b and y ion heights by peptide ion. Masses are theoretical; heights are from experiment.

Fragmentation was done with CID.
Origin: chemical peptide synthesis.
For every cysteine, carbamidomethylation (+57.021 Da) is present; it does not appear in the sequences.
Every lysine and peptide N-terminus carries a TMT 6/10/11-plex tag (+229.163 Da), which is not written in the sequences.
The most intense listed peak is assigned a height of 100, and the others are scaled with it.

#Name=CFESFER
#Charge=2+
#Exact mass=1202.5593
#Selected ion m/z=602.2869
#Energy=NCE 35
# m/e	abundance	assignment
175.119	15	y1
269.635	2	y4(2+)
304.162	3	y2
390.201	23	b1
451.230	4	y3
537.269	16	b2
538.262	93	y4
666.312	100	b3
667.305	28	y5
753.344	46	b4
814.373	36	y6
900.412	42	b5
1029.455	100	b6
$$$$

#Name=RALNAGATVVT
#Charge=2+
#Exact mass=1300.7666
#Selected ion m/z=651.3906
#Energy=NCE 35
# m/e	abundance	assignment
219.134	1	y2
442.269	4	b7(2+)
492.793	38	b8(2+)
542.327	94	b9(2+)
570.393	3	b3
591.861	100	b10(2+)
684.435	1	b4
755.473	1	b5
812.494	1	b6
883.531	4	b7
984.579	6	b8
1083.647	9	b9
$$$$

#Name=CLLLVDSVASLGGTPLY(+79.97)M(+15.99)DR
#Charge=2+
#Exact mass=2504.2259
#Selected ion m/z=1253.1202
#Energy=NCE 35
# m/e	abundance	assignment
390.201	5	b1
437.181	2	y3
503.285	10	b2
616.369	24	b3
653.281	2	y11(2+)
680.211	5	y4
688.799	2	y12(2+)
729.453	46	b4
738.334	1	y13(2+)
781.850	3	y14(2+)
793.295	3	y5
828.521	45	b5
839.363	2	y15(2+)
888.897	6	y16(2+)
890.348	33	y6
943.548	100	b6
945.439	14	y17(2+)
991.395	15	y7
1030.580	19	b7
1048.417	22	y8
1058.523	7	y19(2+)
1105.438	44	y9
1129.649	37	b8
1200.686	63	b9
1218.522	33	y10
1287.718	35	b10
1305.554	34	y11
1376.592	26	y12
1400.802	5	b11
1457.823	27	b12
1475.660	7	y13
1514.845	7	b13
1562.692	54	y14
1615.893	26	b14
1677.719	18	y15
1712.945	2	b15
1776.787	3	y16
1826.030	4	b16
1889.871	9	y17
$$$$

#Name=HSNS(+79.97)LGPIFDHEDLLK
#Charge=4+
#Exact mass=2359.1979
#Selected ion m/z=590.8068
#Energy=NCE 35
# m/e	abundance	assignment
227.634	1	b2(2+)
245.184	2	y2(2+)
284.656	12	b3(2+)
301.726	1	y3(2+)
359.239	2	y4(2+)
366.871	3	y7(3+)
367.229	10	b1
368.155	4	b4(2+)
376.276	48	y1
415.894	1	y8(3+)
423.760	1	y5(2+)
453.208	23	b6(2+)
454.261	5	b2
485.940	37	y10(3+)
489.360	23	y2
492.290	13	y6(2+)
501.734	3	b7(2+)
505.571	12	b11(3+)
542.642	7	y12(3+)
548.585	20	b12(3+)
549.803	4	y7(2+)
558.276	15	b8(2+)
568.304	11	b3
598.308	1	y13(3+)
602.444	7	y3
623.337	10	y8(2+)
624.622	6	b14(3+)
631.810	2	b9(2+)
636.322	2	y14(3+)
662.317	3	b15(3+)
665.333	2	y15(3+)
679.880	7	y9(2+)
689.324	5	b10(2+)
717.471	10	y4
728.406	74	y10(2+)
735.302	4	b4
756.917	100	y11(2+)
757.853	26	b11(2+)
813.459	16	y12(2+)
822.374	7	b12(2+)
846.513	4	y5
848.386	14	b5
879.888	8	b13(2+)
896.958	4	y13(2+)
905.408	8	b6
936.430	11	b14(2+)
983.572	1	y6
$$$$

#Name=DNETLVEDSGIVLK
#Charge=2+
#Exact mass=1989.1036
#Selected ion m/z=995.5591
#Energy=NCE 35
# m/e	abundance	assignment
345.197	10	b1
376.276	31	y1
459.240	8	b2
489.360	29	y2
588.428	48	y3
689.330	23	b4
701.512	5	y4
758.534	16	y5
802.414	43	b5
823.464	4	y13(2+)
845.566	100	y6
901.483	43	b6
960.593	37	y7
1030.525	24	b7
1089.635	33	y8
1145.552	85	b8
1188.704	32	y9
1232.584	4	b9
1289.606	19	b10
1301.788	14	y10
1402.690	41	b11
1501.758	18	b12
1531.878	4	y12
1614.842	14	b13
1645.921	7	y13
$$$$

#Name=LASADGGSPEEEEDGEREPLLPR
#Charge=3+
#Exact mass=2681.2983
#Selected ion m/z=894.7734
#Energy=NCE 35
# m/e	abundance	assignment
272.172	4	y2
343.254	13	b1
385.256	3	y3
414.291	12	b2
501.323	7	b3
533.804	100	y9(2+)
572.361	6	b4
591.317	12	y10(2+)
595.393	63	y5
655.839	13	y11(2+)
687.387	94	b5
720.360	15	y12(2+)
724.435	12	y6
744.409	4	b6
784.881	13	y13(2+)
801.430	9	b7
880.536	4	y7
941.445	3	y16(2+)
998.466	72	y18(2+)
1044.464	18	b18(2+)
1066.600	16	y9
1092.990	4	b19(2+)
1114.558	12	b10
1243.600	9	b11
1254.601	7	b22(2+)
1372.643	7	b12
1501.686	6	b13
1616.713	35	b14
1802.777	4	b16
$$$$

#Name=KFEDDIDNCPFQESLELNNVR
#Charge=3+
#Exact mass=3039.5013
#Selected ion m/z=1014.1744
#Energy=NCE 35
# m/e	abundance	assignment
388.230	4	y3
432.273	8	b3(2+)
489.787	40	b4(2+)
502.273	16	y4
547.300	71	b5(2+)
587.428	4	b1
603.842	10	b6(2+)
615.357	29	y5
661.356	100	b7(2+)
674.846	1	y11(2+)
718.377	28	b8(2+)
723.373	12	y12(2+)
734.497	2	b2
744.400	35	y6
798.392	81	b9(2+)
803.388	11	y13(2+)
846.919	6	b10(2+)
857.484	18	y7
860.410	2	y14(2+)
863.539	4	b3
917.923	1	y15(2+)
920.453	31	b11(2+)
944.516	49	y8
974.465	1	y16(2+)
978.566	22	b4
984.482	18	b12(2+)
1049.004	30	b13(2+)
1073.559	40	y9
1092.520	17	b14(2+)
1093.593	15	b5
1149.062	9	b15(2+)
1201.617	22	y10
1206.677	10	b6
1213.583	26	b16(2+)
1270.125	13	b17(2+)
1321.704	18	b7
1327.146	12	b18(2+)
1348.686	11	y11
1384.168	4	b19(2+)
1433.702	23	b20(2+)
1435.747	17	b8
1445.738	72	y12
1595.778	18	b9
1605.769	6	y13
1719.812	25	y14
1834.839	4	y15
1839.899	2	b11
1947.923	10	y16
$$$$

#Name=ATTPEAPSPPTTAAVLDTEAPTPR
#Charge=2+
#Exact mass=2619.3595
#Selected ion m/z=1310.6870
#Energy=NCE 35
# m/e	abundance	assignment
402.255	7	b2
470.272	4	y4
503.303	33	b3
541.309	23	y5
670.352	2	y6
729.398	60	b5
771.400	55	y7
800.435	63	b6
818.931	15	y16(2+)
886.427	10	y8
897.488	5	b7
910.973	3	y18(2+)
946.492	3	y19(2+)
984.520	31	b8
999.511	15	y9
1059.539	9	y21(2+)
1081.573	2	b9
1098.579	9	y10
1110.063	2	y22(2+)
1169.616	9	y11
1240.653	8	y12
1279.673	12	b11
1341.701	4	y13
1380.721	2	b12
1442.749	3	y14
1451.758	4	b13
1522.795	7	b14
1539.801	7	y15
1621.864	9	b15
1636.854	52	y16
1723.886	8	y17
1734.948	5	b16
1820.939	100	y18
1849.974	25	b17
1891.976	25	y19
1951.022	1	b18
$$$$

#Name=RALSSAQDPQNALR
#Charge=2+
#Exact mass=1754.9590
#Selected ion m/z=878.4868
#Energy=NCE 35
# m/e	abundance	assignment
698.394	100	y6
699.370	22	b11(2+)
734.889	1	b12(2+)
791.431	1	b13(2+)
1058.579	92	b8
1370.702	2	y13
1581.855	2	b13
$$$$

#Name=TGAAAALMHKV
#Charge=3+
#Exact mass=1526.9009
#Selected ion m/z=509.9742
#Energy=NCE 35
# m/e	abundance	assignment
306.705	44	y3(2+)
372.225	20	y4(2+)
428.767	12	y5(2+)
459.276	5	b3
464.286	7	y6(2+)
475.344	88	y2
527.289	41	b9(2+)
530.314	12	b4
601.351	32	b5
612.403	100	y3
672.388	93	b6
743.444	37	y4
785.472	68	b7
856.528	5	y5
916.512	46	b8
$$$$

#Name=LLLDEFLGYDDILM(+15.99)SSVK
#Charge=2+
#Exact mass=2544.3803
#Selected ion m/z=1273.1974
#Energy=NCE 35
# m/e	abundance	assignment
376.276	27	y1
456.338	14	b2
475.344	2	y2
562.376	23	y3
569.422	12	b3
649.408	22	y4
684.449	65	b4
736.879	2	y11(2+)
793.421	32	y12(2+)
796.444	16	y5
813.492	32	b5
866.955	3	y13(2+)
909.528	20	y6
931.476	18	y14(2+)
960.560	72	b6
988.990	2	y15(2+)
1022.612	29	y7
1045.532	29	y16(2+)
1073.644	100	b7
1102.074	15	y17(2+)
1130.666	65	b8
1137.639	91	y8
1252.666	20	y9
1293.729	16	b9
1408.756	78	b10
1415.729	21	y10
1472.750	51	y11
1523.783	56	b11
1585.834	14	y12
1636.867	33	b12
1732.903	21	y13
1749.951	36	b13
1861.945	29	y14
1896.987	12	b14
1976.972	9	y15
1984.019	3	b15
$$$$

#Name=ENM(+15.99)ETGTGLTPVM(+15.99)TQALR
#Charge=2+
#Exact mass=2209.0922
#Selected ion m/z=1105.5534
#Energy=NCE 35
# m/e	abundance	assignment
931.503	100	y8
1032.551	67	y9
1065.472	67	b8
1279.604	67	b10
1461.773	33	y14
$$$$